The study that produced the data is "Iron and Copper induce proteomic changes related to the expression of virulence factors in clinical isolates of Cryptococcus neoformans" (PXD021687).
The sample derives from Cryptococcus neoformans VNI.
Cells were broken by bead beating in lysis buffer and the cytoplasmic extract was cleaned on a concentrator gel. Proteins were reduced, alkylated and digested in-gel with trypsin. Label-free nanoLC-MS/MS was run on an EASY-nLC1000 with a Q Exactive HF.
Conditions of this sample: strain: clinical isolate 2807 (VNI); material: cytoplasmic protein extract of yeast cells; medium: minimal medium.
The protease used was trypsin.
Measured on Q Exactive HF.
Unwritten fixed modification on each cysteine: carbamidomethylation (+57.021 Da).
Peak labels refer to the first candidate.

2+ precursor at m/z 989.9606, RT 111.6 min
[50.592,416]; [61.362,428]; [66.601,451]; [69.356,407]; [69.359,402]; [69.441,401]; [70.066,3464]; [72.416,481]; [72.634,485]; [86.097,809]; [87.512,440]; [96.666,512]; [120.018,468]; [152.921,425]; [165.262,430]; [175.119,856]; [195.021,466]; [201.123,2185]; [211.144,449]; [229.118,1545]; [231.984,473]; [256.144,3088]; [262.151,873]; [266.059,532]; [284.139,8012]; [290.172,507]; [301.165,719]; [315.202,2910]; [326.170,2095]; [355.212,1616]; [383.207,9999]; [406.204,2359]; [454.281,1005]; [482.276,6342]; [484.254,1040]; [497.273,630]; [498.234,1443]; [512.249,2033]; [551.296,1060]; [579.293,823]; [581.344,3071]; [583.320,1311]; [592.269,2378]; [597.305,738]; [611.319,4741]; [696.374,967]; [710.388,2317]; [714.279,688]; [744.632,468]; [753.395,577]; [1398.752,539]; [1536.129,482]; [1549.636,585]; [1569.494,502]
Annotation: immonium P at 70.066, immonium L/I at 86.097, y1 at 175.119, a2 at 201.123, b2 at 229.118, y2 at 262.151, b3 at 326.170, internal-PWV at 383.207, y4 at 406.204, internal-PWVV at 482.276, a4 at 484.254, b4 at 512.249, internal-PWVVV at 581.344, a5 at 583.320, y6 at 592.269, b5 at 611.319, b6 at 710.388
ID: DIPWVVVGDENYGEGSSR - 99%
PTMs: none
Elemental formula: C86H127N23O31
Precursor mass error: -0.1 ppm
Matched intensity: 58%
Bonds covered: 9 of 17
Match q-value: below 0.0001
Protein: Aconitate hydratase, mitochondrial (CNAG_01137, J9VL89)
Residues: 659-676
Observed mass: 1977.907 Da
Order not shown by the fragments: D1-I2, V7-Y12, G13-E14, G15-S16